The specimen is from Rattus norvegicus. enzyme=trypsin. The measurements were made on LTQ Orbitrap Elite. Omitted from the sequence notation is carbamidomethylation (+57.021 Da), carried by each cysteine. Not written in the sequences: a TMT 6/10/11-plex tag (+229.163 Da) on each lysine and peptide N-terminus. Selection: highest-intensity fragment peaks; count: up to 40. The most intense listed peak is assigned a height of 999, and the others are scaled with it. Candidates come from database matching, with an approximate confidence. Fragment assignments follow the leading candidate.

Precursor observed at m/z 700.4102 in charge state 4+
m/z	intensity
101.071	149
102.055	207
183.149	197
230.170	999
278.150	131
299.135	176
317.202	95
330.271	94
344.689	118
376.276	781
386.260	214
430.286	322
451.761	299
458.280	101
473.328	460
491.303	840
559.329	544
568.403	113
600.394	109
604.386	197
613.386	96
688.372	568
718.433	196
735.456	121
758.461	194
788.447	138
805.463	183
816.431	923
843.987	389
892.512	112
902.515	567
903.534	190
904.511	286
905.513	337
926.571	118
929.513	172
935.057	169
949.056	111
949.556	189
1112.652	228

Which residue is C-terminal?
K, that is, lysine.

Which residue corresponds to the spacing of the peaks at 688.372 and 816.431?
Gap of 128.059 observed, consistent with residue mass 128.059 for glutamine (Q).

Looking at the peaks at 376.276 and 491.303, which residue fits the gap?
Delta = 115.027; match: aspartate (D) (residue mass 115.027).

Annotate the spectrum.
[(376.276, "y1"), (491.303, "y2"), (604.386, "y3"), (718.433, "y4"), (805.463, "y5"), (902.515, "y6"), (451.761, "y6 2+"), (1112.652, "y8"), (735.456, "y9 2+"), (317.202, "b1"), (430.286, "b2"), (559.329, "b3"), (688.372, "b4"), (816.431, "b5"), (929.513, "b6"), (843.987, "b11 2+"), (892.512, "b12 2+"), (949.056, "b13 2+"), (299.135, "internal PSN"), (568.403, "internal IKP"), (600.394, "internal EIK"), (101.071, "Imm-Q"), (102.055, "Imm-E"), (230.170, "tag ion"), (949.556, "b13 2+ 13C")]

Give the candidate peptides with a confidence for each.
SIEEQLGTEIKPIPSNIDK - 99%